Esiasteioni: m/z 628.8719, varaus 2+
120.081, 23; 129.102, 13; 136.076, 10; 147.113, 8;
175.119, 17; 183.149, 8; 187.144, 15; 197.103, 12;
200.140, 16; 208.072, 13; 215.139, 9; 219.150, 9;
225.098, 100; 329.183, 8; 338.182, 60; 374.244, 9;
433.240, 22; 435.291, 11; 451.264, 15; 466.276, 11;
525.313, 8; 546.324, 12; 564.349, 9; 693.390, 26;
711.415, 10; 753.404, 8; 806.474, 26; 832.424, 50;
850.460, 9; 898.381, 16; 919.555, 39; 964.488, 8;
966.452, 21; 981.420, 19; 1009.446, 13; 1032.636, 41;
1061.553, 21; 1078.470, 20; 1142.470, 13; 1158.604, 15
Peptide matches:
* SHLLLFLSQAK (confidence 99%)
Elemental formula: C59H97N15O15
Precursor error: +0.3 ppm
Intensity explained: 58%
Backbone bonds with an ion: 7 of 10
Measured neutral mass: 1255.729 Da
Fragment matches:
225.098,b2
338.182,b3
1032.636,y9
919.555,y8
806.474,y7
693.390,y6
120.081,F immonium
433.240,y4
200.140,y2-H2O
451.264,b4
129.102,y1-H2O
197.103,a2
546.324,y5
711.415,b6
374.244,int(LLF)
564.349,b5
329.183,y3-NH3
147.113,y1

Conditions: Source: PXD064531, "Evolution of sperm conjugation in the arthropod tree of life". Spermatostyles microdissected from seminal vesicles, sperm removed, solubilised in Laemmli buffer, separated by SDS-PAGE into 4 slices, in-gel trypsin digestion; nanoLC C18 90 min gradient on Orbitrap Fusion Lumos, data-dependent top-20 CID MS/MS. Experimental condition: organism: Cuerna striata; material: spermatostyles (pooled from several males); extract: SDS-PAGE gel slice, in-gel tryptic digest; fraction: gel slice 2. The protease here was trypsin. The spectra were recorded on Orbitrap Fusion Lumos.